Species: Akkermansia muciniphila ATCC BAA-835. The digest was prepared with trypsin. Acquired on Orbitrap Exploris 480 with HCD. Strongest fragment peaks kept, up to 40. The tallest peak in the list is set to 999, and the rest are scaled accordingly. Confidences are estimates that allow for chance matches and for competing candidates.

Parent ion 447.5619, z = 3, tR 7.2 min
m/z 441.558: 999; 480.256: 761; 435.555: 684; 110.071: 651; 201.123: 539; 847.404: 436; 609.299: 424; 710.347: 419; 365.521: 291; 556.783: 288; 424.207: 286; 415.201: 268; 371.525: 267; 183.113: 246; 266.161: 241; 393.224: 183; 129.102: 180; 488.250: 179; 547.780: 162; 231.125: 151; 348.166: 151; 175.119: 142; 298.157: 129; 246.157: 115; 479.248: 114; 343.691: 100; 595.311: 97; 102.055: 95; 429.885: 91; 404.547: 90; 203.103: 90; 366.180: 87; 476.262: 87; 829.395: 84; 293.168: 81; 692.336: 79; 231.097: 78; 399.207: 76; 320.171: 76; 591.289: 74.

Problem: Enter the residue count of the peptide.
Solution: Length: 11 residues.

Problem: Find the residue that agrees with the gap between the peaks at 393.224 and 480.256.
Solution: The two peaks differ by 87.032; this matches serine (S), residue mass 87.032.

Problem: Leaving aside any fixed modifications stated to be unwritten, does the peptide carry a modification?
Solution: Nope.

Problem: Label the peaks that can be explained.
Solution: 102.055 = a1, 110.071 = imm. H, 175.119 = y1, 201.123 = a2, 203.103 = int(TE-CO), 231.097 = int(TE), 246.157 = y2, 266.161 = int(HK), 348.166 = b3-H2O, 366.180 = b3, 371.525 = y9+++, 393.224 = y3, 404.547 = y10+++, 415.201 = y7-H2O++, 424.207 = y7++, 441.558 = precursor-H2O+++, 476.262 = b4-H2O, 479.248 = y8-H2O++, 480.256 = y4, 488.250 = y8++, 547.780 = y9-H2O++, 556.783 = y9++, 591.289 = y5-H2O, 609.299 = y5, 692.336 = y6-H2O, 710.347 = y6, 829.395 = y7-H2O, 847.404 = y7

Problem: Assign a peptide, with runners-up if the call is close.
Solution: EVHKHTESFAR
Confidence in the match: 0.99